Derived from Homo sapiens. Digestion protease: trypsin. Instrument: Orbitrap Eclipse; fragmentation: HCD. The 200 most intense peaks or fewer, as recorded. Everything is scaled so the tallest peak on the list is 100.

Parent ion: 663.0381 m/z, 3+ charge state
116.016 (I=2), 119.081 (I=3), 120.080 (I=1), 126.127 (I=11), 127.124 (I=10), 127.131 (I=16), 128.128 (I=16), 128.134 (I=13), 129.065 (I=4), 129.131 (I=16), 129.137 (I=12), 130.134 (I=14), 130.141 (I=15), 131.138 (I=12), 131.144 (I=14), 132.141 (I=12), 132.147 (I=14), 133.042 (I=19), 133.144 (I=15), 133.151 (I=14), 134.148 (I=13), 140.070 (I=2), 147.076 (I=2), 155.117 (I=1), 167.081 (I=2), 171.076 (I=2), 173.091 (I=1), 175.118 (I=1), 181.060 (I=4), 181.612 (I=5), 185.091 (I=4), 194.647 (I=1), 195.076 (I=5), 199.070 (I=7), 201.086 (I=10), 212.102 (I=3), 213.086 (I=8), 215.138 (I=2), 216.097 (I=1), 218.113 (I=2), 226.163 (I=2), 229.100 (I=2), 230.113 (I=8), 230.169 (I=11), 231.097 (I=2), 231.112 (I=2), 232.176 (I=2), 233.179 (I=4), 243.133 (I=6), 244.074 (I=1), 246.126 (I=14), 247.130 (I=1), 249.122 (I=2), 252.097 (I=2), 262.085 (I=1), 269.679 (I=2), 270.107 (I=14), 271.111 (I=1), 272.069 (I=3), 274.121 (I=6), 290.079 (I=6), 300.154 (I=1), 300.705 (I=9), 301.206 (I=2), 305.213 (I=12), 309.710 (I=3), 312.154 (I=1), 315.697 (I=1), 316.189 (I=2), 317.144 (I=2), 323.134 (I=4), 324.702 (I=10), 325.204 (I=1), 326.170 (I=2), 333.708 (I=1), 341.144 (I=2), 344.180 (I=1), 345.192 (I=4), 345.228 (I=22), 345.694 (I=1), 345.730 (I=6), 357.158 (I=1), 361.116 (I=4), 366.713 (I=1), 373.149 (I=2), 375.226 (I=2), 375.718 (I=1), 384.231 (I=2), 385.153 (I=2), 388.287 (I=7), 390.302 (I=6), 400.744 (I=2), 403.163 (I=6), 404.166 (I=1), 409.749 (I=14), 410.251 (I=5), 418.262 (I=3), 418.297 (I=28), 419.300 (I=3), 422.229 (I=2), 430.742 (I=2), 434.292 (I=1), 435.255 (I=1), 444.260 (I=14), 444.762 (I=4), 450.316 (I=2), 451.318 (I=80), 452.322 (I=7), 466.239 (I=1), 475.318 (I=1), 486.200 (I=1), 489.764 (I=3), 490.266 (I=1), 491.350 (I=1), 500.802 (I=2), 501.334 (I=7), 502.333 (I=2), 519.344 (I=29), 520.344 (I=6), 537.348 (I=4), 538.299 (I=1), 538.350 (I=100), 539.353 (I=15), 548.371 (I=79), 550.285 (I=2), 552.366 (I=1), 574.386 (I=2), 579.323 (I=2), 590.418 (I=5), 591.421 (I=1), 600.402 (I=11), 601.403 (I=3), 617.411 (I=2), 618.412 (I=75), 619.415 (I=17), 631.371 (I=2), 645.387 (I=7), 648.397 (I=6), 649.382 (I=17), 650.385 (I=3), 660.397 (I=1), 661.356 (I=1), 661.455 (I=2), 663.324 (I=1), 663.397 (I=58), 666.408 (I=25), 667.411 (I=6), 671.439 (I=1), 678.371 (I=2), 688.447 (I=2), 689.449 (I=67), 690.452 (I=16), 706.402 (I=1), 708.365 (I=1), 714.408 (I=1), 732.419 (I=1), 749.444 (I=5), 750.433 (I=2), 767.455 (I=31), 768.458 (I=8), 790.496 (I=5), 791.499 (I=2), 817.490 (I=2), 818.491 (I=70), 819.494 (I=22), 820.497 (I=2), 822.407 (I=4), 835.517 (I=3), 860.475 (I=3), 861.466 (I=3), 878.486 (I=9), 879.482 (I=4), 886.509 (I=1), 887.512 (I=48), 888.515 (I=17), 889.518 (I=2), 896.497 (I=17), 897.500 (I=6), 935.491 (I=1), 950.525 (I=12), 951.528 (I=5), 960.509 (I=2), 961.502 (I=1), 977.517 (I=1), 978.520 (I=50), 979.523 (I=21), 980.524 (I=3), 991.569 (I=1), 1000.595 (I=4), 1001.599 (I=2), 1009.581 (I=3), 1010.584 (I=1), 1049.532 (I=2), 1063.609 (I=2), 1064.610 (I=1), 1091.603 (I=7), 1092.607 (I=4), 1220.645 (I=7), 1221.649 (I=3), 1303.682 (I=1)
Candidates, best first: {"[TMTpro]-ITVAEC[Carbamidomethyl]IETQSK[TMTpro]": "99%"}
Mods: a TMTpro tag on the N-terminus, carbamidomethylation on C6 and a TMTpro tag on K12 | Intensity explained: 71% | Source protein: MYND-type zinc finger-containing chromatin reader ZMYND8 (ZMYND8, Q9ULU4) | Location: 133-144 | Species: Homo sapiens | Order not fixed by the main ion series: none
Fragment matches: 451.318: y_1; 226.163: y_1(2+); 538.350: y_2; 269.679: y_2(2+); 666.408: y_3; 333.708: y_3(2+); 767.455: y_4; 384.231: y_4(2+); 896.497: y_5; 1009.581: y_6; 418.297: b_1; 519.344: b_2; 618.412: b_3; 689.449: b_4; 818.491: b_5; 978.520: b_6; 1091.603: b_7; 1220.645: b_8; 434.292: y_1-NH3; 648.397: y_3-H2O; 649.382: y_3-NH3; 324.702: y_3-H2O(2+); 749.444: y_4-H2O; 750.433: y_4-NH3; 375.226: y_4-H2O(2+); 375.718: y_4-NH3(2+); 878.486: y_5-H2O; 991.569: y_6-H2O; 501.334: b_2-H2O; 600.402: b_3-H2O; 671.439: b_4-H2O; 960.509: b_6-H2O; 1303.682: b_9-H2O; 390.302: a_1; 491.350: a_2; 590.418: a_3; 661.455: a_4; 790.496: a_5; 950.525: a_6; 1063.609: a_7; 173.091: internal AE-CO; 201.086: internal AE; 212.102: internal TQ-H2O; 213.086: internal ET-H2O; 215.138: internal IE-CO; 216.097: internal QS; 230.113: internal TQ; 231.097: internal ET; 243.133: internal IE; 246.126: internal C[Carbamidomethyl]I-CO; 262.085: internal EC[Carbamidomethyl]-CO; 272.069: internal EC[Carbamidomethyl]-H2O; 274.121: internal C[Carbamidomethyl]I; 290.079: internal EC[Carbamidomethyl]; 300.154: internal VAE; 317.144: internal TQS; 326.170: internal IET-H2O; 344.180: internal IET; 361.116: internal AEC[Carbamidomethyl]; 385.153: internal EC[Carbamidomethyl]I-H2O; 403.163: internal EC[Carbamidomethyl]I; 133.042: immonium C(cam); 305.213: tag ion; 126.127: tag reporter; 127.124: tag reporter; 127.131: tag reporter; 128.128: tag reporter; 128.134: tag reporter; 129.131: tag reporter; 129.137: tag reporter; 130.134: tag reporter; 130.141: tag reporter; 131.138: tag reporter; 131.144: tag reporter; 132.141: tag reporter; 132.147: tag reporter; 133.144: tag reporter; 133.151: tag reporter; 134.148: tag reporter; 247.130: internal C[Carbamidomethyl]I-CO M+1; 325.204: y_3-H2O(2+) M+1; 404.166: internal EC[Carbamidomethyl]I M+1; 419.300: b_1 M+1; 452.322: y_1 M+1; 502.333: b_2-H2O M+1; 520.344: b_2 M+1; 539.353: y_2 M+1; 591.421: a_3 M+1; 601.403: b_3-H2O M+1; 619.415: b_3 M+1; 650.385: y_3-NH3 M+1; 667.411: y_3 M+1; 690.452: b_4 M+1; 768.458: y_4 M+1; 791.499: a_5 M+1; 819.494: b_5 M+1; 820.497: b_5 M+2; 897.500: y_5 M+1; 951.528: a_6 M+1; 979.523: b_6 M+1; 980.524: b_6 M+2; 1010.584: y_6 M+1; 1064.610: a_7 M+1; 1092.607: b_7 M+1; 1221.649: b_8 M+1